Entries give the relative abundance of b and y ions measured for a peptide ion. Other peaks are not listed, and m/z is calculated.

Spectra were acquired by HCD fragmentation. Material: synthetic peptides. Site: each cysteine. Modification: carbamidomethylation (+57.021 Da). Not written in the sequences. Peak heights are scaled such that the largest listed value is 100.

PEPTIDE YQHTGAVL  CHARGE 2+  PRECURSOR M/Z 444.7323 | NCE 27
132.102; 82% y1
231.170; 13% y2
292.129; 1% b2
294.132; 2% b5(2+)
329.651; 5% b6(2+)
379.185; 2% b7(2+)
429.188; 11% b3
530.236; 8% b4
587.257; 7% b5
597.336; 2% y6
658.294; 100% b6
757.363; 50% b7

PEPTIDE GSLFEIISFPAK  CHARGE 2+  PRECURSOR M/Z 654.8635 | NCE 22
145.061; 2% b2
147.113; 7% y1
218.150; 4% y2
258.145; 33% b3
315.203; 59% y3
405.213; 24% b4
452.761; 1% y8(2+)
462.271; 76% y4
526.295; 25% y9(2+)
534.256; 29% b5
549.303; 79% y5
582.837; 26% y10(2+)
626.353; 1% y11(2+)
647.340; 41% b6
662.387; 89% y6
760.424; 26% b7
775.471; 81% y7
847.456; 30% b8
904.514; 100% y8
994.524; 8% b9
1051.582; 75% y9
1091.577; 2% b10
1162.614; 2% b11
1164.666; 5% y10

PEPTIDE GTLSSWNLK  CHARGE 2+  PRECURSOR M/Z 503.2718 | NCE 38
147.113; 33% y1
159.076; 38% b2
260.197; 42% y2
272.160; 2% b3
324.179; 2% y5(2+)
359.193; 3% b4
374.240; 64% y3
560.319; 30% y4
647.351; 49% y5
734.383; 100% y6
847.467; 19% y7

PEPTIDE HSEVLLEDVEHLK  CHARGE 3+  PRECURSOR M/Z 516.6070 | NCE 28
147.113; 13% y1
225.098; 8% b2
260.197; 8% y2
283.650; 8% b5(2+)
313.187; 7% y5(2+)
340.192; 6% b6(2+)
354.141; 7% b3
370.701; 9% y6(2+)
397.256; 11% y3
435.222; 15% y7(2+)
453.209; 46% b4
491.764; 16% y8(2+)
526.298; 22% y4
566.293; 100% b5
625.367; 13% y5
644.812; 10% b11(2+)
679.377; 31% b6
701.354; 5% b12(2+)
740.394; 57% y6
808.420; 5% b7
869.436; 43% y7
923.447; 9% b8
982.520; 14% y8